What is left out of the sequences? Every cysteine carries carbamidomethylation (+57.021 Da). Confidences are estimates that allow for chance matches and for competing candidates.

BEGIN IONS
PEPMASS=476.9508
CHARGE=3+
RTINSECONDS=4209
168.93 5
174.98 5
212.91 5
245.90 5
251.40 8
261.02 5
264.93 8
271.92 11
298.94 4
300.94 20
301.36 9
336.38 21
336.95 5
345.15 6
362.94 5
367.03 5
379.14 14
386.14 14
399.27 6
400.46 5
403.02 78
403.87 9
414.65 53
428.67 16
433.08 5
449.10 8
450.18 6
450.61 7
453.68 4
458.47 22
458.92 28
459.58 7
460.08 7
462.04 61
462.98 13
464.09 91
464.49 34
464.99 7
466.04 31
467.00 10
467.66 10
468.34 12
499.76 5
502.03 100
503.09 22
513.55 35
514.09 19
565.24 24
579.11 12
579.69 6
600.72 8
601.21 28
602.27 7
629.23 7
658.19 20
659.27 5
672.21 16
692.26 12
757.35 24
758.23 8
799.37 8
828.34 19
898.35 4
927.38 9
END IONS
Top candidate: KYGLPVVAVVMPR (0.99)
Mods: none | Formula: C67H113N17O15S | Theoretical neutral mass: 1427.8323 Da | Precursor error: -1.2 ppm | Explained intensity: 60% | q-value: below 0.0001 | Measured neutral mass: 1427.831 Da | Residues the ladder does not order: K1-L4, P5-V6
Fragment matches: 174.98 -> y1+; 271.92 -> y2+; 379.14 -> b7++; 386.14 -> y7++; 403.02 -> y3+; 403.87 -> y3+ isotope; 414.65 -> b8++; 462.04 -> b4+; 462.98 -> b4+ isotope; 464.09 -> b9++; 502.03 -> y4+; 503.09 -> y4+ isotope; 513.55 -> b10++; 579.11 -> b11++; 601.21 -> y5+; 602.27 -> y5+ isotope; 658.19 -> b6+; 659.27 -> b6+ isotope; 672.21 -> y6+; 757.35 -> b7+; 758.23 -> b7+ isotope; 828.34 -> b8+; 927.38 -> b9+

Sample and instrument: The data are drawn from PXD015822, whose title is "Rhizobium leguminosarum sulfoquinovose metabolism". The sample derives from Rhizobium cf. leguminosarum. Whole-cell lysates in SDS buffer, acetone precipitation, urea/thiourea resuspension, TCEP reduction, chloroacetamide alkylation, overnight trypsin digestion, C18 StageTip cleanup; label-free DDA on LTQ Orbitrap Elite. Sample details: material: whole cell lysate; treatment: sulfoquinovose. Proteolytic enzyme: trypsin. Instrument: LTQ Orbitrap Elite, CID. Fragment tolerance: 0.5 m/z.